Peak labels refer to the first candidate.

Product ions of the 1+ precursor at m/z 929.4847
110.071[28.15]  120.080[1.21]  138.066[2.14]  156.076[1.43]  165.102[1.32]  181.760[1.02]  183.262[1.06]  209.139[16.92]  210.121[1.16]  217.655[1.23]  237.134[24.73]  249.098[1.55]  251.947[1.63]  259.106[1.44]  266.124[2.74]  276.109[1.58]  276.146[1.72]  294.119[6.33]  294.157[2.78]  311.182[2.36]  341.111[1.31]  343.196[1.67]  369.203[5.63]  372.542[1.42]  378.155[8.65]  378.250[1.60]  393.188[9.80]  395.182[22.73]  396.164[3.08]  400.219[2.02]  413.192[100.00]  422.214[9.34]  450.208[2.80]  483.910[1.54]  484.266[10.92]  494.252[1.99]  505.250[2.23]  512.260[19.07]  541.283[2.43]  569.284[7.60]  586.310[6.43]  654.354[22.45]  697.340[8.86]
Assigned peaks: 654.354 (y6), 413.192 (b3), 512.260 (b4), 569.284 (b5), 697.340 (b6), 343.196 (y3-H2O), 400.219 (y4-H2O), 494.252 (b4-H2O), 484.266 (a4), 541.283 (a5), 209.139 (internal-HV-CO), 237.134 (internal-HV), 266.124 (internal-QH), 294.157 (internal-HVG), 422.214 (internal-QHVG), 110.071 (immonium H), 120.080 (immonium F)
Putative peptide: FQHVGQTL, secure
PTMs: none
Monoisotopic mass: 928.4767 Da
Share of listed intensity explained: 74%
Bond coverage: 5 of 7
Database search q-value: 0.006
Source protein: Midasin (MDN1, Q9NU22)
Measured neutral mass: 928.477 Da

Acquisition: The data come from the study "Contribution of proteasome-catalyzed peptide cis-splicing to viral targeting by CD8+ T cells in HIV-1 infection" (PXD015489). Sample organism: Homo sapiens. Conditions of this sample: strain: CD4.221 HLA-C*03:03 transfectant; material: B cell line cells; treatment: HIV-1 NL4-3 infection; extract: HLA class I-bound peptides (W6/32 immunoprecipitation). The samples were not digested with a protease. The mass spectrometer was Orbitrap Fusion Lumos.